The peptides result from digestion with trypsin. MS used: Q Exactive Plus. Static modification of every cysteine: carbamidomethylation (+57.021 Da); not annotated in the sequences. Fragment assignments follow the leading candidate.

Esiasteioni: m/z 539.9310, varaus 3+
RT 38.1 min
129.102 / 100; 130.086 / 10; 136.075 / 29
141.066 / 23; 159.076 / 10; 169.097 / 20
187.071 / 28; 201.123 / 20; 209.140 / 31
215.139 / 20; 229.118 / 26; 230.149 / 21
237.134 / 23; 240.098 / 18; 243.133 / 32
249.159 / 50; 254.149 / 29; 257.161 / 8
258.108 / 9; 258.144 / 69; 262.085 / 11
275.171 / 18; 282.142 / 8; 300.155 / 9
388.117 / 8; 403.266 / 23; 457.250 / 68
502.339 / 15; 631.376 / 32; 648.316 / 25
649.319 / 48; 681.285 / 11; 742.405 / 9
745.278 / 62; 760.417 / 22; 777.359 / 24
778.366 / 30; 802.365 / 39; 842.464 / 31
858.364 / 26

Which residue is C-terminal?
Lysine, symbol K.

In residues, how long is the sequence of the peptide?
It has 13 residues.

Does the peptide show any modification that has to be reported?
Modified: yes (cyclisation to pyroglutamate on the N-terminus and oxidation on M3).

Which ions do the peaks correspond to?
  129.10 y1-H2O
  258.14 y2-NH3
  745.28 b6
  631.38 y5
  858.36 b7
  403.27 y3
  760.42 y6
  275.17 y2
  502.34 y4
  681.29 b6-CH4SO
  130.09 y1-NH3
  742.41 y6-H2O
  388.12 b3
  257.16 y2-H2O

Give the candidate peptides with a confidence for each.
(-17.03)-QEM(+15.99)NKDLEEVKQK
Posterior probability: 99%
Close rivals: none

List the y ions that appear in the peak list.
y2, y3, y4, y5 and y6.

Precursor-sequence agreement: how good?
The m/z should be 539.9311 in theory, so the error is -0.3 ppm.